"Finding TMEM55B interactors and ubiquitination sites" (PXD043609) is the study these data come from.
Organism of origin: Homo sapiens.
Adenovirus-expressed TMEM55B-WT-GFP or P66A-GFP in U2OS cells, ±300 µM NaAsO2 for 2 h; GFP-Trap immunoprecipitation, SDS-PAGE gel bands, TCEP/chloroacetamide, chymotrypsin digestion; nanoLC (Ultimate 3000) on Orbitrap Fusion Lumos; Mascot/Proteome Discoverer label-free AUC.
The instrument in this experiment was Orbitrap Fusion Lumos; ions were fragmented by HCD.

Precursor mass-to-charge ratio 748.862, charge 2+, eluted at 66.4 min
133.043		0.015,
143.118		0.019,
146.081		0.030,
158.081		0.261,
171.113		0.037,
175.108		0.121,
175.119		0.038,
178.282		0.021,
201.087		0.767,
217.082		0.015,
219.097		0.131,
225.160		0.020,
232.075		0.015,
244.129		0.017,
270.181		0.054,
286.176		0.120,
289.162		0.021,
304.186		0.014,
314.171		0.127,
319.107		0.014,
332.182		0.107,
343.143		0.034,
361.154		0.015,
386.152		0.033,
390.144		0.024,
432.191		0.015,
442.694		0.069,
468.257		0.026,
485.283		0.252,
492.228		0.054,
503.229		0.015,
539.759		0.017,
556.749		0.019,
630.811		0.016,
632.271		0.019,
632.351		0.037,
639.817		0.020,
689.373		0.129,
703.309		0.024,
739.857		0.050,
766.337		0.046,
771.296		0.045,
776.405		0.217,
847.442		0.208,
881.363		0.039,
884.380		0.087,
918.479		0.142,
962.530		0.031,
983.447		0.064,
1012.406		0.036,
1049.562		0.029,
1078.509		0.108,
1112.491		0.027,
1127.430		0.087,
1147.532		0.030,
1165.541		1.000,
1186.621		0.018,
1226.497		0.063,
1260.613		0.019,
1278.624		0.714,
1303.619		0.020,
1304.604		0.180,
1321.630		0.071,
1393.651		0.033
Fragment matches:
332.182,y_3
847.442,y_8
217.082,b_2
1078.509,b_10
539.759,b_10++
1165.541,b_11
314.171,y_3-H2O
632.271,b_6-H2O
1147.532,b_11-H2O
739.857,precursor-H2O++
Top candidate: ESSKSMTVEVSEAL (confidence 90%)
Chemical formula: C61H105N15O26S
Calculated mass: 1495.7076 Da
Bond coverage: 4 of 13
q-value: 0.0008
Protein match: Isoform 3 of Pregnancy-specific beta-1-glycoprotein 1 (PSG1, P11464-3)
Measured neutral mass: 1495.709 Da
Order taken from the database: E1-S2, S3-M6, T7-V10, E12-L14